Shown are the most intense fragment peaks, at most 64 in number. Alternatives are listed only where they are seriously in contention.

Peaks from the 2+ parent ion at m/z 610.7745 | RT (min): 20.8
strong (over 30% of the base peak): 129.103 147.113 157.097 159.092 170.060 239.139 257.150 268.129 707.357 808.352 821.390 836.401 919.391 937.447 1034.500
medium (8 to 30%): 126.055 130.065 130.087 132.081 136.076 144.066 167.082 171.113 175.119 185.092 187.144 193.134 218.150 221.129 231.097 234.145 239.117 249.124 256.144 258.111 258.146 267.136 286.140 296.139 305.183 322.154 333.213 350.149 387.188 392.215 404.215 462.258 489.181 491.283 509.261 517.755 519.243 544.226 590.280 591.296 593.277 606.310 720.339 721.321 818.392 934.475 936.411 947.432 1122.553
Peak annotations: 147.113 (y1 +K), 404.215 (y3 +QE), 519.243 (y4 +D), 590.280 (y5 +A), 721.321 (y6 +M), 808.352 (y7 +S), 936.411 (y8 +Q), 129.103 (y1-H2O), 130.087 (y1-NH3), 258.146 (y2-H2O), 387.188 (y3-NH3), 919.391 (y8-NH3), 267.136 (b2-H2O), 144.066 (a1), 257.150 (a2)
Likeliest peptide: (ac)-ELQSMADQEK, favoured, 70%
Precursor neutral mass: 1219.534 Da

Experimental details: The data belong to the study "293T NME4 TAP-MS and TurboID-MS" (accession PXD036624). Organism of origin: Homo sapiens. The sample: strain: HEK293T; material: cells; treatment: bait: NME4. Enzyme used for proteolysis: trypsin. The instrument was Q Exactive HF, and the fragmentation method was HCD.